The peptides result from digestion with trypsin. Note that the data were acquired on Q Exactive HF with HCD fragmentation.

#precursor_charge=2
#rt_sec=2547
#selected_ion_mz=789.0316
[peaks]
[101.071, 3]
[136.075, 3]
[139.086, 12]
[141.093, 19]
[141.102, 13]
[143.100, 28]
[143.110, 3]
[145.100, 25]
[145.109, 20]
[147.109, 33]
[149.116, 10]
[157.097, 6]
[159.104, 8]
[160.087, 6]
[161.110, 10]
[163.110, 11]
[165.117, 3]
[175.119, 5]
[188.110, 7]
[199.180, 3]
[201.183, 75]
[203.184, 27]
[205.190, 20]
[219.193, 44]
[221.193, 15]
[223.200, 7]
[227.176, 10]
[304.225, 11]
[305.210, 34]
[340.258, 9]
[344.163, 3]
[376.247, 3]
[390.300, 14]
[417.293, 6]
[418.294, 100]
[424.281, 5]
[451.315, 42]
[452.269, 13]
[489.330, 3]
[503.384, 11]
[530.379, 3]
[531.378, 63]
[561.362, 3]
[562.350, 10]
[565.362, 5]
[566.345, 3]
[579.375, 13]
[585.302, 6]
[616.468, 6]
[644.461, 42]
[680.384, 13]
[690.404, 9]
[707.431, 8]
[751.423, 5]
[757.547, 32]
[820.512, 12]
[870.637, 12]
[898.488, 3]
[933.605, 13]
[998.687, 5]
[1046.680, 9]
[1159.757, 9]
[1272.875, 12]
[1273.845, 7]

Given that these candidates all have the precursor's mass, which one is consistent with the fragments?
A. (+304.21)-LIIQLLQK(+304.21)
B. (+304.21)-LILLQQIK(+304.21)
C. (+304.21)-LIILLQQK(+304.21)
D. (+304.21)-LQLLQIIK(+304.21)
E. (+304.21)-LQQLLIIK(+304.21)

C

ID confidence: high
Marked peaks: 418.294 [b1], 531.378 [b2], 644.461 [b3], 451.315 [y1], 305.210 [cleaved tag], 757.547 [b4], 390.300 [a1], 933.605 [y5], 579.375 [y2], 870.637 [b5], 820.512 [y4], 503.384 [a2], 227.176 [II internal], 562.350 [y2-17], 690.404 [y3-17], 1046.680 [y6], 340.258 [IIL internal], 1159.757 [y7], 707.431 [y3], 616.468 [a3], 998.687 [b6], 561.362 [y2-18], 101.071 [immonium Q], 199.180 [II-28 internal]